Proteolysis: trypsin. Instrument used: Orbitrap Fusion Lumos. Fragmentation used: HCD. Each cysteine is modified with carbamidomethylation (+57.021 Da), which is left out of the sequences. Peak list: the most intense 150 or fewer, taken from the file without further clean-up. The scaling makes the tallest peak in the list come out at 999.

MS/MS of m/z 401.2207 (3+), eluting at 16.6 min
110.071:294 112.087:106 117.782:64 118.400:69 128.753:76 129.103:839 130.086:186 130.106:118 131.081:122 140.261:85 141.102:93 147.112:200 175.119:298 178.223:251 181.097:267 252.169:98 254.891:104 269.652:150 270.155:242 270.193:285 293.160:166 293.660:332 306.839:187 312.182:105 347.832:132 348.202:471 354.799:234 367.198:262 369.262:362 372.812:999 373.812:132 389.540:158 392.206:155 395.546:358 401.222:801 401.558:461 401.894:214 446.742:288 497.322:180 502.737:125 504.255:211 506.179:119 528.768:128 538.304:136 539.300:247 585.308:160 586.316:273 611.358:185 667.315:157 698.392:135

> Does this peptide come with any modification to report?
None.

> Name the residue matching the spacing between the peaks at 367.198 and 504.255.
That is a gap of 137.057, so it matches histidine (H) (residue mass 137.059).

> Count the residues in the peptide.
10 amino acid residues.

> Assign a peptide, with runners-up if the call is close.
RIVQNSHGYK
ID confidence: 99%
Not ruled out: -

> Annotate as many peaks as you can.
imm(H) at 110.071 | imm(R-NH3) at 112.087 | y1-H2O at 129.103 | y1-NH3 at 130.086 | y1-H2O isotope at 130.106 | y1 at 147.112 | b2 at 270.193 | y3 at 367.198 | b3 at 369.262 | parent-NH3^3 at 395.546 | parent^3 at 401.222 | parent^3 isotope at 401.558 | parent^3 2nd isotope at 401.894 | b8^2 at 446.742 | b4 at 497.322 | y4 at 504.255 | b5 at 611.358 | b6 at 698.392

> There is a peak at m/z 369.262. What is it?
The m/z 369.262 peak is b3, meaning the first 3 residues (RIV), charge 1+.

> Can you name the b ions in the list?
b2, b3, b4, b5, b6 and b8.